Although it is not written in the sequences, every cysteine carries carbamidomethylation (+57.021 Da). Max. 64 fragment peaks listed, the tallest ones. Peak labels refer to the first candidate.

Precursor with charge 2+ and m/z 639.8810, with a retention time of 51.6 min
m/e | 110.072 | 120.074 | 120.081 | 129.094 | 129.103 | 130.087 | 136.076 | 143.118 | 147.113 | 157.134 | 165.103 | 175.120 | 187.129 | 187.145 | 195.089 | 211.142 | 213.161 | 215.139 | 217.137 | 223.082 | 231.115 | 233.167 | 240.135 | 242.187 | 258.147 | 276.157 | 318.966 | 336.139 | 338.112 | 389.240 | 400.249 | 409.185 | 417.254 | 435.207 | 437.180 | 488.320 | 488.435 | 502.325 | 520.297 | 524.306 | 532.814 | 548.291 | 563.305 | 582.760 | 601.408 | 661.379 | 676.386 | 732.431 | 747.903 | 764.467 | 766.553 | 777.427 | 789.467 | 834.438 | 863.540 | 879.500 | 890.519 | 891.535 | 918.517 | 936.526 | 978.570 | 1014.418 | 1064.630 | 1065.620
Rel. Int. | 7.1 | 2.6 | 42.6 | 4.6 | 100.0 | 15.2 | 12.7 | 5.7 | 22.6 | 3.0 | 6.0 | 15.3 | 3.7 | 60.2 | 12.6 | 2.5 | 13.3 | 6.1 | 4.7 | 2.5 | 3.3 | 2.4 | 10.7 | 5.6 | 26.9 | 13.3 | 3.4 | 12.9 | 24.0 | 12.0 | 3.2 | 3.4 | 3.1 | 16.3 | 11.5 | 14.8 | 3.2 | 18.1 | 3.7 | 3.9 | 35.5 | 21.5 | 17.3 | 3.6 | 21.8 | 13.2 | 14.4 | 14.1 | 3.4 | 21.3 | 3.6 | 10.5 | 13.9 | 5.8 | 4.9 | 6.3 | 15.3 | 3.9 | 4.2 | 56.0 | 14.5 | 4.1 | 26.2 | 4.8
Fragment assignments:
147.113,y1 +K
276.157,y2 +E
389.240,y3 +I
502.325,y4 +L
732.431,y6 +MV
879.500,y7 +F
936.526,y8 +G
1064.630,y9 +K
532.814,y9++
215.139,b2 +TL
777.427,b7
890.519,b8 +L
129.103,y1-H2O
130.087,y1-NH3
258.147,y2-H2O
918.517,y8-H2O
524.306,y9-NH3++
187.145,a2
213.161,int VL
231.115,int MV
242.187,int LK
336.139,int GFM
435.207,int GFMV
120.081,F immonium
Suggested sequence: TLKGFMVLIEK (50%) or TIKGFMVLIEK (50%)

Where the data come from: The biological material was derived from Homo sapiens. Digestion: trypsin. Fragmentation used: HCD.